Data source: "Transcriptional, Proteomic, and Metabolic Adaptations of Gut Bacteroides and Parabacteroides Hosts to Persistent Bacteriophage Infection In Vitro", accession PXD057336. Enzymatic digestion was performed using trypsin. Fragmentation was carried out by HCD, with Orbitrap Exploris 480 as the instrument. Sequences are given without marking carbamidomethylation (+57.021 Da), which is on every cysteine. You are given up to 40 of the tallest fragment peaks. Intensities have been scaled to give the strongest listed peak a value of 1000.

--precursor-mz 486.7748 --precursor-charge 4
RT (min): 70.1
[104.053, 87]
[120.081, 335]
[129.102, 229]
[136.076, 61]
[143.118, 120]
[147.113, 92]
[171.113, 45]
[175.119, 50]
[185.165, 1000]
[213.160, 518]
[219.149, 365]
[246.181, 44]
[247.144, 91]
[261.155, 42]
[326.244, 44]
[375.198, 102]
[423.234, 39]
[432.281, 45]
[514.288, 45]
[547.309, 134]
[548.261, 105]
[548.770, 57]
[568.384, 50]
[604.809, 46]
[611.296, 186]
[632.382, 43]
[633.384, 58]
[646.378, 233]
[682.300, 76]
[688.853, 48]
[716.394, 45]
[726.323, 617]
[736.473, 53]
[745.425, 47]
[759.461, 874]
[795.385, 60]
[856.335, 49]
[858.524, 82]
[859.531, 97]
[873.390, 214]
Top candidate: AVGKVIPALN[+0.9840]GKLTGMSMR [85%] / something unlisted [15%]
Chemical formula: C84H150N24O24S2
Calculated mass: 1943.0696 Da
Precursor error: +0.2 ppm
Backbone bonds with an ion: 6 of 18
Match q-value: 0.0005
Residues whose order the peaks leave open: A1-V2, G3-I6, P7-A8, L9-K12, T14-M18
Identified fragments: 219.149 b5-H2O++, 143.118 a2, 104.053 imm. M, 682.300 y6, 795.385 y7, 736.473 b8, 175.119 y1, 568.384 b6, 688.853 y13++, 604.809 y11++, 171.113 b2